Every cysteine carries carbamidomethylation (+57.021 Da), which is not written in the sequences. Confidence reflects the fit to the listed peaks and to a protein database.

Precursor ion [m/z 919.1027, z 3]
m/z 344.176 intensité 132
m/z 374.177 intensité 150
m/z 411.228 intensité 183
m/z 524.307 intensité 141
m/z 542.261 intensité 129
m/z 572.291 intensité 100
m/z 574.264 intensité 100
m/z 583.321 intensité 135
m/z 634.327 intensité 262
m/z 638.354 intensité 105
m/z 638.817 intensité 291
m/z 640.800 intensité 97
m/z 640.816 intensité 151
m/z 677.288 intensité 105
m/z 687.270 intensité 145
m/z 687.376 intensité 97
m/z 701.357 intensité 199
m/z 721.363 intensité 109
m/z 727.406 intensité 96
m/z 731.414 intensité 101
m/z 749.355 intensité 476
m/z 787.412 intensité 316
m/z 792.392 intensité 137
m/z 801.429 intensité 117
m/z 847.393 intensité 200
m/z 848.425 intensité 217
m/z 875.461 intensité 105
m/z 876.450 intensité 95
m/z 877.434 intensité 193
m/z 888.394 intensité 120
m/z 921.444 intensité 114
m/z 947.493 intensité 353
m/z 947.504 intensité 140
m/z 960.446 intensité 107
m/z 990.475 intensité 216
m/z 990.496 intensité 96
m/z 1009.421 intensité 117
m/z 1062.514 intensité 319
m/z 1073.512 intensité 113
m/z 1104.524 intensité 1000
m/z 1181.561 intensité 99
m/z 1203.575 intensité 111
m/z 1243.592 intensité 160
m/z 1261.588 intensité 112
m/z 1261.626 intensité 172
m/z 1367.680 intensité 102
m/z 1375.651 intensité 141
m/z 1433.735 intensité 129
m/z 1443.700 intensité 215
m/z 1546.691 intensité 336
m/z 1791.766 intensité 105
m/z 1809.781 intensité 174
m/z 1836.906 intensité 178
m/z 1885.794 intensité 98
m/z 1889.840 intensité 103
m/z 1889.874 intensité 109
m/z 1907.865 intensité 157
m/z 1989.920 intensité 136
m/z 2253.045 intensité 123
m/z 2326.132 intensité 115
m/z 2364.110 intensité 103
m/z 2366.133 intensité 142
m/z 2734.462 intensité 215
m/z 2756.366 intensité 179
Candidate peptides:
1) LMELFDVVDFNGDGVNDSTYITYK: 99%
Calculated mass: 2754.2735 Da | Error: +4.6 ppm | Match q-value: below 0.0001 | Neutral mass: 2754.286 Da | Order taken from the database: L1-E3, L4-F5, N11-G12, D13-G14, S18-T19, T22-K24
Assigned peaks:
b3 374.177
y3 411.228
y4 524.307
b5 634.327
y5 687.376
a6 721.363
b6 749.355
y15++ 847.393
b7 848.425
y7 875.461
b8 947.493
y8 990.475
b9 1062.514
y9 1104.524
y10 1203.575
y11-NH3 1243.592
y12 1375.651
y14 1546.691
y16-NH3 1791.766
y17-H2O 1889.840
y17 1907.865
y18-NH3 1989.920
y21-H2O 2364.110

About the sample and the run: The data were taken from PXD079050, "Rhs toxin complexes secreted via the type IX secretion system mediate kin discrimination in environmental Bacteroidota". The sample under study is from Chryseobacterium nematophagum. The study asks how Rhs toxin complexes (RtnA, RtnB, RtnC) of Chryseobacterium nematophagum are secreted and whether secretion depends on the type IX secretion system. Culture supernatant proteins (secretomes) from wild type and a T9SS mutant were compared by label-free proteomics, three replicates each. Sample details: material: culture supernatant (secreted proteins); time: overnight culture; extract: TCA precipitation. Cleaved with trypsin. For these measurements the instrument was timsTOF HT.